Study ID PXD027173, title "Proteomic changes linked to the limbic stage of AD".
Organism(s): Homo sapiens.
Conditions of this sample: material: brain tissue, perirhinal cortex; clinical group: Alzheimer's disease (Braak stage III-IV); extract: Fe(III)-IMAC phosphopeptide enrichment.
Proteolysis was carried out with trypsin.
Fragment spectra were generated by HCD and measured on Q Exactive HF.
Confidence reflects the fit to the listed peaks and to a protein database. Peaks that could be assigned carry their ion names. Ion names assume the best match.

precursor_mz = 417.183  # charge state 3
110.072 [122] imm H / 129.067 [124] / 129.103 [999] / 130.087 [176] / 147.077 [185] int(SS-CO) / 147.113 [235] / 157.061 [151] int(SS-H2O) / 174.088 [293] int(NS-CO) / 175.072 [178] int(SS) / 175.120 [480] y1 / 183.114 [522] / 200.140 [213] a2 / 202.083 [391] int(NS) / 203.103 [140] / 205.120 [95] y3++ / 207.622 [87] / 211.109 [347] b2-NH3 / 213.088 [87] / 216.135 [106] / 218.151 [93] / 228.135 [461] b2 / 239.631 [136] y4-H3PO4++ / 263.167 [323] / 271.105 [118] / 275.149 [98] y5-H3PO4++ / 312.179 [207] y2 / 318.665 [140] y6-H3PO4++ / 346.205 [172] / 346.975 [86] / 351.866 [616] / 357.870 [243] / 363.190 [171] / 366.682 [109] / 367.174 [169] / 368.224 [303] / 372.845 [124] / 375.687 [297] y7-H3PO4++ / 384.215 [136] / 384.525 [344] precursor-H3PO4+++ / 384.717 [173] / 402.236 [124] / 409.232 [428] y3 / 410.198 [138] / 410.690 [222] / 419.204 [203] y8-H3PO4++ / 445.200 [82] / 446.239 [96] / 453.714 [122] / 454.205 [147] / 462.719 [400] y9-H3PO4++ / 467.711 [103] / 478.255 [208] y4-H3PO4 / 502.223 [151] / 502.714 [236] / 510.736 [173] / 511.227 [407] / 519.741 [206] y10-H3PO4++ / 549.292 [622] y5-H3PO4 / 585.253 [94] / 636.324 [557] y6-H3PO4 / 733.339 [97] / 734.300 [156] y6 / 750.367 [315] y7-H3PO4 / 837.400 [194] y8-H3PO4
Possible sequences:
1. LNSSNSAS(+79.97)PHR 99%
Elemental formula: C46H77N18O21P
Monoisotopic mass: 1248.5248 Da
Matched intensity: 50%
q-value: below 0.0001
Order taken from the database: L1-N2, S3-N5, S6-S8